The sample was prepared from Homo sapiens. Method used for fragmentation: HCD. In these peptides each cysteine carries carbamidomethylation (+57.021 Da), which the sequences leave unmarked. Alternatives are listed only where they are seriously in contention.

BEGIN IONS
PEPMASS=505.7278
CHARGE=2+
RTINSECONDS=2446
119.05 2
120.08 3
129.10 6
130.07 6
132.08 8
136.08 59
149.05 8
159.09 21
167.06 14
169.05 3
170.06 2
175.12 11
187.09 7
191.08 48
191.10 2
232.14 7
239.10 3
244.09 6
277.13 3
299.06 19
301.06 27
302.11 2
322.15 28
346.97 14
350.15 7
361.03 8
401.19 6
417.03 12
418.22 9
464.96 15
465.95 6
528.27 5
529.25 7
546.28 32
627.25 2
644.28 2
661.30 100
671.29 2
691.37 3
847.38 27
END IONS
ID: YWDQWGR [high]
Modified residues: none | Chemical formula: C48H59N13O12 | Monoisotopic mass: 1009.4406 Da | Precursor error: +0.4 ppm | Share of listed intensity explained: 60% | Species: Homo sapiens | Precursor neutral mass: 1009.441 Da | Residues the ladder does not order: none
Identified fragments: {"y1": 175.12, "y2": 232.14, "y3": 418.22, "y4": 546.28, "y5": 661.30, "y6": 847.38, "b2": 350.15, "y3-NH3": 401.19, "y4-H2O": 528.27, "y4-NH3": 529.25, "y5-NH3": 644.28, "a2": 322.15, "internal DQ": 244.09, "internal WD": 302.11, "immonium Y": 136.08, "immonium W": 159.09}